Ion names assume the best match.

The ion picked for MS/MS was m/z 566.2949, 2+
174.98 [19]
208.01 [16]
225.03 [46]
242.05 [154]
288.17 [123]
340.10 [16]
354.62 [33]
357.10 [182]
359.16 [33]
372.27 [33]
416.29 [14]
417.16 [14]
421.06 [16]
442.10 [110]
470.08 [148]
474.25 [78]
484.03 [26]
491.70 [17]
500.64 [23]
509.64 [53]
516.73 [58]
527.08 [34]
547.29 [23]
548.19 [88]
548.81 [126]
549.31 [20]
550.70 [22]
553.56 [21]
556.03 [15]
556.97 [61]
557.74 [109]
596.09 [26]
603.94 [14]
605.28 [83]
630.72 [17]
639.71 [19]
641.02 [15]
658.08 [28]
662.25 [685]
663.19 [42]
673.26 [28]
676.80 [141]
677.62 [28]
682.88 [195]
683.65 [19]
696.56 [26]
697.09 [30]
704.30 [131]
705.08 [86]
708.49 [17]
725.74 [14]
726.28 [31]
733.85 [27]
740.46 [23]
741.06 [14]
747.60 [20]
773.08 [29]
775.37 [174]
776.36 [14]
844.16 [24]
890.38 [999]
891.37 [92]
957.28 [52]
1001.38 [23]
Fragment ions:
288.17	y2
359.16	y3
474.25	y4
605.28	y5
662.25	y6
775.37	y7
890.38	y8
509.64	y9 2+
242.05	b2
357.10	b3
470.08	b4
527.08	b5
957.28	b9
1001.38	y9-NH3
225.03	b2-NH3
340.10	b3-NH3
442.10	a4
663.19	y6 isotope
776.36	y7 isotope
891.37	y8 isotope
Leading candidate: LQDIGMDAIR (0.99)
Calculated monoisotopic mass: 1130.5754 Da | Precursor mass error: -0.1 ppm | Share of listed intensity explained: 64% | Bonds covered: 9 of 9 | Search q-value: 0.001 | Taxon: Halobacterium salinarum | Order not fixed by the main ion series: none

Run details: Species in the dataset: Halobacterium salinarum and Homo sapiens. The proteins were cleaved with trypsin. The mass spectrometer used was LTQ Orbitrap, with CID as the fragmentation method. The fragment scans are low resolution (about ±0.5 m/z).